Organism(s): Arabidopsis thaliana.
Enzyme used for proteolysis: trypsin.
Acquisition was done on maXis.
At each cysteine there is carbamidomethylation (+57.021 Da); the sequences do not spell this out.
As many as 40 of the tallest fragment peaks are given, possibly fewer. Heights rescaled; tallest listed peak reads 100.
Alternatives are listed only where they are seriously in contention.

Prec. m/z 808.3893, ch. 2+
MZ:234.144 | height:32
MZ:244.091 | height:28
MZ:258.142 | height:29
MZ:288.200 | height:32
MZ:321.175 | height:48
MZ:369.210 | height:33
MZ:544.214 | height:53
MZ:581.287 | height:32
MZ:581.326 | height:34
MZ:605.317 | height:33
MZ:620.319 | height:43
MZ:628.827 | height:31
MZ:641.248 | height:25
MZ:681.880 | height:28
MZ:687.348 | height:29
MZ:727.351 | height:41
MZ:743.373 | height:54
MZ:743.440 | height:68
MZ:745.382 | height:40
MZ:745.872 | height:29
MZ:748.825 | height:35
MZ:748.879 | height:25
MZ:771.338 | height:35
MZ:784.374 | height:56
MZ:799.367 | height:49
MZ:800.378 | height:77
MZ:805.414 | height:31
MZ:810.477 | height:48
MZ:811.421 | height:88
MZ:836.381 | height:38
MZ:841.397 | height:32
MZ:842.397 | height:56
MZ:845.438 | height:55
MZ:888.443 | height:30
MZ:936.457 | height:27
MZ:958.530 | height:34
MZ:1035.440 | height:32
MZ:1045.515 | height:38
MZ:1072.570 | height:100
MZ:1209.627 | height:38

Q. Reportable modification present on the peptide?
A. No, none to report.

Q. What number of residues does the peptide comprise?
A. Its length is 13 residues.

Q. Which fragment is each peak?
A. 234.14 -> y2 +SK, 321.18 -> y3 +S, 581.33 -> y5 +FI, 845.44 -> y7 +YT, 958.53 -> y8 +L, 1072.57 -> y9 +N, 1209.63 -> y10 +H, 605.32 -> y10^2+, 244.09 -> b2 +NE, 544.21 -> b4 +YH, 771.34 -> b6 +NL, 1035.44 -> b8 +YT

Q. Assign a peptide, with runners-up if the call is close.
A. NEYHNLYTFISSK
Conf.: 0.99

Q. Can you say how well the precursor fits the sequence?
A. Calc. m/z 808.3912, error -2.3 ppm.

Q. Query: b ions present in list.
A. b2, b4, b6 and b8.